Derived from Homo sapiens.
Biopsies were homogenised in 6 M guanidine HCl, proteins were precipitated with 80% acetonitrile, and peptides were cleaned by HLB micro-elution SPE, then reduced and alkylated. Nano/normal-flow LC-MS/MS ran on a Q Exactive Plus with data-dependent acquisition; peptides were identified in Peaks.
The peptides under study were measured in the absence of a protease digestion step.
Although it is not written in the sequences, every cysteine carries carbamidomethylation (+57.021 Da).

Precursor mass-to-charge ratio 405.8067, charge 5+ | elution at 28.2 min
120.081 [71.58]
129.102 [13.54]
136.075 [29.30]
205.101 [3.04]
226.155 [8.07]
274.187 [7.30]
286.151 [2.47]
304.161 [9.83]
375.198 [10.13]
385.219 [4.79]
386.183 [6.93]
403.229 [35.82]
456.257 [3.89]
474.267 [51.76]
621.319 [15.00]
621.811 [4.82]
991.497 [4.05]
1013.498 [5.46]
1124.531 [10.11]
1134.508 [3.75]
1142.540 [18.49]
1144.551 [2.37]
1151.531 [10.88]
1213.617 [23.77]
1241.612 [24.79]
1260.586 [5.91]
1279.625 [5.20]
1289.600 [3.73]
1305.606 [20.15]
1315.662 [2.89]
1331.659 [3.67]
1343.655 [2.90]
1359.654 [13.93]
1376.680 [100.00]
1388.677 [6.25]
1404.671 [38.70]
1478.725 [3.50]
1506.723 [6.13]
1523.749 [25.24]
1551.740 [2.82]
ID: PKCPKCNKEVYFAERV
How sure: 95%
Chemical formula: C89H141N25O25S2; Calculated monoisotopic mass: 2023.9972 Da; Mass error: -0.0 ppm; Intensity explained: 76%; Cleavages seen: 9 of 15; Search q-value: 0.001; From protein: Cysteine-rich protein 1 (CRIP1, P50238); Location: 2-17; Species: Homo sapiens; Order not fixed by the main ion series: P1-K2, P4-K8, R15-V16
Annotation:
120.081 [71.58] imm. F
129.102 [13.54] none
136.075 [29.30] imm. Y
205.101 [3.04] none
226.155 [8.07] b2
274.187 [7.30] y2
286.151 [2.47] internal-ER
304.161 [9.83] none
375.198 [10.13] none
385.219 [4.79] y3-H2O
386.183 [6.93] b3
403.229 [35.82] y3
456.257 [3.89] y4-H2O
474.267 [51.76] y4
621.319 [15.00] none
621.811 [4.82] none
991.497 [4.05] none
1013.498 [5.46] b8
1124.531 [10.11] b9-H2O
1134.508 [3.75] none
1142.540 [18.49] b9
1144.551 [2.37] none
1151.531 [10.88] none
1213.617 [23.77] a10
1241.612 [24.79] b10
1260.586 [5.91] none
1279.625 [5.20] none
1289.600 [3.73] none
1305.606 [20.15] none
1315.662 [2.89] none
1331.659 [3.67] none
1343.655 [2.90] none
1359.654 [13.93] none
1376.680 [100.00] a11
1388.677 [6.25] none
1404.671 [38.70] b11
1478.725 [3.50] none
1506.723 [6.13] none
1523.749 [25.24] a12
1551.740 [2.82] b12